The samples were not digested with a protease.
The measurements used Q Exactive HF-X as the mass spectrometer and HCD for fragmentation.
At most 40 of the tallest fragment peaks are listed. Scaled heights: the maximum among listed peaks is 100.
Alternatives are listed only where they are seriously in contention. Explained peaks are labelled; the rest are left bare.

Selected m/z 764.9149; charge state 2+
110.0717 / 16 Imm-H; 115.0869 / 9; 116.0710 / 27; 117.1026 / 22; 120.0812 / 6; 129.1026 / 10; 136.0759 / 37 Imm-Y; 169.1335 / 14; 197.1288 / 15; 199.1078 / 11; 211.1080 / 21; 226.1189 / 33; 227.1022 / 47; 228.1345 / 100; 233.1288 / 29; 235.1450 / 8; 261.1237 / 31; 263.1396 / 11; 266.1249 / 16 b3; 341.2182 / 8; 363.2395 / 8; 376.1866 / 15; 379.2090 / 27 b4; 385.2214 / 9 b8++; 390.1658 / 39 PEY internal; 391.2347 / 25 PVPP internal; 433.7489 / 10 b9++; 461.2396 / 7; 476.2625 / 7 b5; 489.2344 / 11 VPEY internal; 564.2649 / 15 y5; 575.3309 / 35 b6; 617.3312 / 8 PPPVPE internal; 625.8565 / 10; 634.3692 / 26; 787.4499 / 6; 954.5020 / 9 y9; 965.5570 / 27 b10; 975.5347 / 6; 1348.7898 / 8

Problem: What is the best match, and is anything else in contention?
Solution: GAHLPVPPPVPEYVG
Posterior probability: 0.99

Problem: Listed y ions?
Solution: y5 and y9.

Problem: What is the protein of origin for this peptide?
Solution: Pupal cuticle protein Edg-78E (HERILL_LOCUS13156, A0A7R8V1D0), residues 95 to 109.

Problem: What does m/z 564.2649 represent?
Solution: The peak at m/z 564.2649 is y5: the last 5 residues (PEYVG), charge 1+.